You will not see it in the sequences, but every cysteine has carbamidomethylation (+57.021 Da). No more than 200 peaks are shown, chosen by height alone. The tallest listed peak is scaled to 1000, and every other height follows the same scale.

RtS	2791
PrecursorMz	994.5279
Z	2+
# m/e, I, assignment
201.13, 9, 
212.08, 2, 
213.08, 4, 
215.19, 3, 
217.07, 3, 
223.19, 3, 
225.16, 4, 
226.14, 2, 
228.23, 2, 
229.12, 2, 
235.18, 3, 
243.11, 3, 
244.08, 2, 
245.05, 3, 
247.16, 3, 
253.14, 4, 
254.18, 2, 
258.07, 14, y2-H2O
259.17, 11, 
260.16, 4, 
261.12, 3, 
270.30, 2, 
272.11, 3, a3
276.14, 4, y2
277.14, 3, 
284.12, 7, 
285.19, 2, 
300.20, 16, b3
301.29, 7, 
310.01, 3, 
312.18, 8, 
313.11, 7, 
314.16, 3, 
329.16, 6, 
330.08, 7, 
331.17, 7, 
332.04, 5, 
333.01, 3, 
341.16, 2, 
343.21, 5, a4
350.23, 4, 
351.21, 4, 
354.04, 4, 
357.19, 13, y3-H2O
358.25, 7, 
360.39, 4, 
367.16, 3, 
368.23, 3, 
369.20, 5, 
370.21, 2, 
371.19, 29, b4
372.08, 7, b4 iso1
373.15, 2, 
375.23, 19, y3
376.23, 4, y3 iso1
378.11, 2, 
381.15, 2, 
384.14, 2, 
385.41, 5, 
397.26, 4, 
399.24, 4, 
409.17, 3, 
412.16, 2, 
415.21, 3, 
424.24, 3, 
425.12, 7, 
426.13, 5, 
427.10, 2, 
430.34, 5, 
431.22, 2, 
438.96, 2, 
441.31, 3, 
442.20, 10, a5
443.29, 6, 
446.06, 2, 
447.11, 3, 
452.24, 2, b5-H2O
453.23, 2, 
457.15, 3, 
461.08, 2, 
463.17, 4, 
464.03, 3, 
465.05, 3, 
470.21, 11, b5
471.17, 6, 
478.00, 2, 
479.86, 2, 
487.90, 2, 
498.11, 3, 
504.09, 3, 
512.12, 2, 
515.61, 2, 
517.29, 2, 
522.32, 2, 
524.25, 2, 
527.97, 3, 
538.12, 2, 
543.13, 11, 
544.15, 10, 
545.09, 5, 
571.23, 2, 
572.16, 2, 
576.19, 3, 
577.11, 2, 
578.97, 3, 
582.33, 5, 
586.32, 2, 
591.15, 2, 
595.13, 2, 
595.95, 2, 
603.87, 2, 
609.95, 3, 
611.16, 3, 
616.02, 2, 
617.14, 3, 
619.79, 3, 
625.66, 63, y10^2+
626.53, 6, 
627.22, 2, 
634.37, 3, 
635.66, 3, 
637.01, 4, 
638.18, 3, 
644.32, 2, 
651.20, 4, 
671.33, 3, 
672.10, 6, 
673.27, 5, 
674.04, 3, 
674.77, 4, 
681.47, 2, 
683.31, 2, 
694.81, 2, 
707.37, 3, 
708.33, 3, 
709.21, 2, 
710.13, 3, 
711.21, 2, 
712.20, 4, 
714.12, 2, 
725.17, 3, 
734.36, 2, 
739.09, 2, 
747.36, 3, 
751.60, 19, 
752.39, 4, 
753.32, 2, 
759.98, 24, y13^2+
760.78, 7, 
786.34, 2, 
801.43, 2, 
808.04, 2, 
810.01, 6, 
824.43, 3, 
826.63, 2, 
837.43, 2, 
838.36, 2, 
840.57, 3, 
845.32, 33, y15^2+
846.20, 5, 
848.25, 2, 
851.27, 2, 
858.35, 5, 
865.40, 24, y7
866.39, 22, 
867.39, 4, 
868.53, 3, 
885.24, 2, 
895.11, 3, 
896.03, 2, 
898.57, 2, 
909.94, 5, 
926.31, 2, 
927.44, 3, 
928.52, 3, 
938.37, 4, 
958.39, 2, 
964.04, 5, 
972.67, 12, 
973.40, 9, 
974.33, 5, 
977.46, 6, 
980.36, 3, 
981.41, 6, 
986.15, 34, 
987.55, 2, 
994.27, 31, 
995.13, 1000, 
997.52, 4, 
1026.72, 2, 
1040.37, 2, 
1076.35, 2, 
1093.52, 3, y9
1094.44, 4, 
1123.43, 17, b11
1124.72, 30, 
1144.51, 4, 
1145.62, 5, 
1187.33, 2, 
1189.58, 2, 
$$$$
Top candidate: LGEAVPGDRLDLTFEVTR [secure]
Monoisotopic mass: 1987.0375 Da; Precursor error: +1.9 ppm; Intensity explained: 15%; Bonds covered: 8 of 17; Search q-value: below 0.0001; From protein: Uncharacterized protein YcsD (ycsD, P42961); Protein positions: 83-100; Precursor neutral mass: 1987.041 Da

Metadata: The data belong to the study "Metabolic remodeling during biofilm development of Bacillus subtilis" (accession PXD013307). Species of origin: Bacillus subtilis subsp. subtilis NCIB 3610 = ATCC 6051 = DSM 10. The sample: strain: NCIB 3610; material: pellicle biofilm cells; time: 28 h. The digesting enzyme was trypsin. The fragments were produced by HCD. Expect fragment mass errors of up to 0.5 m/z.